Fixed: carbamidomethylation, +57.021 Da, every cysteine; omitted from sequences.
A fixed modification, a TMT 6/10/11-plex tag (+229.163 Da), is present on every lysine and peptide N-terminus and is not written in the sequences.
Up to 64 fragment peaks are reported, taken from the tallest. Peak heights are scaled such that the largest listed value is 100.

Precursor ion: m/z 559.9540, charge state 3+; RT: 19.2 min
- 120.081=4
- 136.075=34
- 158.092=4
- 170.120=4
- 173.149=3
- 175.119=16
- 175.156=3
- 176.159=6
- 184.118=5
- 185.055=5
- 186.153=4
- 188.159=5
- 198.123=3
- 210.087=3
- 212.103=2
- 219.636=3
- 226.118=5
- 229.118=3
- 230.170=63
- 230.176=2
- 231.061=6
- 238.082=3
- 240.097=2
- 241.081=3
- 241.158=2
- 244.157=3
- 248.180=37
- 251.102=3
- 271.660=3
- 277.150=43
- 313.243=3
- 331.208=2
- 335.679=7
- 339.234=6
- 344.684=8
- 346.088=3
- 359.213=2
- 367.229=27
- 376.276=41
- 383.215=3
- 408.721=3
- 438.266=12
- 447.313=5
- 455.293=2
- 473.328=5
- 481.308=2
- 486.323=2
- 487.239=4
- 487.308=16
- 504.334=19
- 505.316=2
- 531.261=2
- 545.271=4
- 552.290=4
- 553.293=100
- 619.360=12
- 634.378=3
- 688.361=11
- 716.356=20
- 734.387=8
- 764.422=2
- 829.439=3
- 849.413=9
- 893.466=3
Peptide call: HADYLDDDQK (confident)
Modifications: only the fixed ones
Cleavages seen: 9 of 9
Species: Rattus norvegicus
Observed mass: 1676.840 Da
Residues the ladder does not order: none
Peak annotations: b3 = 553.29; whole tag = 230.17; b3 2+ = 277.15; y1 = 376.28; imm(Y) = 136.08; b1 = 367.23; b4 = 716.36; y2 = 504.33; y2-NH3 = 487.31; b2 = 438.27; y3 = 619.36; a4 = 688.36; y5 = 849.41; y4 = 734.39; a1 = 339.23; int(DD) = 231.06; b1 2+ = 184.12; int(DDD) = 346.09; b2 2+ = 219.64; y2-NH3 2+ = 244.16; int(LD) = 229.12; b5 = 829.44; y2-H2O = 486.32

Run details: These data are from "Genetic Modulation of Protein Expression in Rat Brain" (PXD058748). The sample under study is from Rattus norvegicus. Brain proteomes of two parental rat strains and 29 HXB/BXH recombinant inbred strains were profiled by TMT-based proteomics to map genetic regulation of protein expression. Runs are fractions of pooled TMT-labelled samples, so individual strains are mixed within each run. Experimental condition: material: whole brain. The proteins were cleaved with trypsin. These are HCD spectra acquired on Orbitrap Fusion.